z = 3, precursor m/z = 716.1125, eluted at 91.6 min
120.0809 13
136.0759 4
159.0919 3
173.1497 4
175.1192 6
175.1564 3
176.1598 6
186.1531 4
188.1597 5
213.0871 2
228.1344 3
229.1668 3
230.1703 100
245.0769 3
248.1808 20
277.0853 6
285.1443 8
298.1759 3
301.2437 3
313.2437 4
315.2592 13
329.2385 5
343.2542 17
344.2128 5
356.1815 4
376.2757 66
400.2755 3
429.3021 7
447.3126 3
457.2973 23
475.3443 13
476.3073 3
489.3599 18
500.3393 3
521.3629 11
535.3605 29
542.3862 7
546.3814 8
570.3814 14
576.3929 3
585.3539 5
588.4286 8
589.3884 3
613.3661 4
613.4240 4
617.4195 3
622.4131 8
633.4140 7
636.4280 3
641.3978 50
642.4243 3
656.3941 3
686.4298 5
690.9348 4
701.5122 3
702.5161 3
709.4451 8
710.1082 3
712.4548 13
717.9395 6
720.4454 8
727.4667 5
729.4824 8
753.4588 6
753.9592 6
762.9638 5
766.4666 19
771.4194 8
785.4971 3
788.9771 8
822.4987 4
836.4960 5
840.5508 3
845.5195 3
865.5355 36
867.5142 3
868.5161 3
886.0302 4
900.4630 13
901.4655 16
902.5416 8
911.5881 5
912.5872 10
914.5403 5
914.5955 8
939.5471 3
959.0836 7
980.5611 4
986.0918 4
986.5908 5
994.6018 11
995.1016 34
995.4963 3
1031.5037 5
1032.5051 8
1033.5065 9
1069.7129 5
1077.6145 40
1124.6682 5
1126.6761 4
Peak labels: 120.0809: immonium F | 213.0871: PD internal | 228.1344: NL internal | 230.1703: tag ion | 315.2592: a1 | 343.2542: b1 | 376.2757: y1 | 429.3021: a2 | 457.2973: b2 | 475.3443: y2 | 500.3393: AAK(tmt) internal | 535.3605: b6^2+ | 542.3862: a3 | 570.3814: b3 | 613.4240: LAAK(tmt) internal | 622.4131: y3 | 641.3978: b8^2+ | 690.9348: b9^2+ | 709.4451: y4 | 710.1082: parent-H2O^3+ | 712.4548: b5 | 717.9395: y9^2+ | 753.4588: y10^2+ | 753.9592: b11-H2O^2+ | 762.9638: b11^2+ | 766.4666: y5 | 788.9771: y11^2+ | 836.4960: b12^2+ | 845.5195: y12^2+ | 865.5355: y6 | 886.0302: b13^2+ | 902.5416: y13^2+ | 980.5611: y7 | 1069.7129: b6 | 1077.6145: y8
Candidate: (tmt)-LNLAAK(tmt)PDVGSFVK(tmt) (prob. 0.99)
Intensity explained: 58%
Cleavages seen: 13 of 13
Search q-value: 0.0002
Observed mass: 2145.316 Da

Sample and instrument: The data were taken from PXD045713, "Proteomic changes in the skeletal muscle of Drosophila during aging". The sample comes from Drosophila melanogaster. Enzyme used for proteolysis: trypsin. How were the spectra acquired? On Orbitrap Fusion, using HCD.